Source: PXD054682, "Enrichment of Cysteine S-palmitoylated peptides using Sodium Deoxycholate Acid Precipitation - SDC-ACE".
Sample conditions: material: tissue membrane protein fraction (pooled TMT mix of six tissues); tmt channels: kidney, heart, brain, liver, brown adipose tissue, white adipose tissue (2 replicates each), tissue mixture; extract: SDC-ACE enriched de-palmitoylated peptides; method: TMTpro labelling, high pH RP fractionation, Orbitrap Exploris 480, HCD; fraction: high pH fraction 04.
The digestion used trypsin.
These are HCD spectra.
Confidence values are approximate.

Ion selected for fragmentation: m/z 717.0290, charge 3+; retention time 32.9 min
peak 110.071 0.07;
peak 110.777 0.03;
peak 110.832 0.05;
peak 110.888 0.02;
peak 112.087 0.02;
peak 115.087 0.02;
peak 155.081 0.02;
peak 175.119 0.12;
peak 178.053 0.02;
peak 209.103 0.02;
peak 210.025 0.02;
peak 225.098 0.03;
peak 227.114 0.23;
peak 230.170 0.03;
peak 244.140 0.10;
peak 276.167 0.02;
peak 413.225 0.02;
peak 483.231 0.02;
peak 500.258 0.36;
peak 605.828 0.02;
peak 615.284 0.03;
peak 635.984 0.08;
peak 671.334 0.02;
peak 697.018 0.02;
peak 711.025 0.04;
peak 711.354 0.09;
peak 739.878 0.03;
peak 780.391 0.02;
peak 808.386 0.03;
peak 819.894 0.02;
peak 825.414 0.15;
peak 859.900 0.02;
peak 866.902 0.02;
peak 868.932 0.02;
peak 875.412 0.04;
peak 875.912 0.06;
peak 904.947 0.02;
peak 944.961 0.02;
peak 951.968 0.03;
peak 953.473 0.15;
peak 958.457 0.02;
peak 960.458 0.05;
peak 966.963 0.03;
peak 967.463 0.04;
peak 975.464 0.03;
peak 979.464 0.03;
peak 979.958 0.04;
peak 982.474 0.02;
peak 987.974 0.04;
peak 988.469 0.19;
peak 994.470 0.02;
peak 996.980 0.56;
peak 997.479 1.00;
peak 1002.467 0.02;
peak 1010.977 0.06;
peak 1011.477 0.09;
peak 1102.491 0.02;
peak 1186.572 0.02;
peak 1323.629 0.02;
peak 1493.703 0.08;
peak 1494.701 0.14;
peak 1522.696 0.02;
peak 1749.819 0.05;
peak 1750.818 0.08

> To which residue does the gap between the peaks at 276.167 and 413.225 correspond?
A gap of 137.058 fits histidine (H), residue mass 137.059.

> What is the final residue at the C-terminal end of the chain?
Arginine [R].

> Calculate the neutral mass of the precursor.
Applying (m/z − 1.00728) × 3 yields 2148.065 Da.

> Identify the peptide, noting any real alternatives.
SRPGLC[Carbamidomethyl]HMYK[TMTpro]DSHTR
Estimated probability: 0.99

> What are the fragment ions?
ion	m/z
immonium H	110.071
immonium R-17	112.087
y1	175.119
b2-17	227.114
b2	244.140
y2	276.167
y3	413.225
y4-17	483.231
y4	500.258
y7^2	605.828
y5	615.284
y13^3	635.984
b6	671.334
precursor-18^3	711.025
precursor-17^3	711.354
y9^2	739.878
a7	780.391
b7	808.386
y10^2	819.894
b11^2	825.414
b12^2	868.932
y12^2	904.947
y13-17^2	944.961
y13^2	953.473
b14-17^2	979.464
b14-17^2 M+1	979.958
b14^2	987.974
b9	1102.491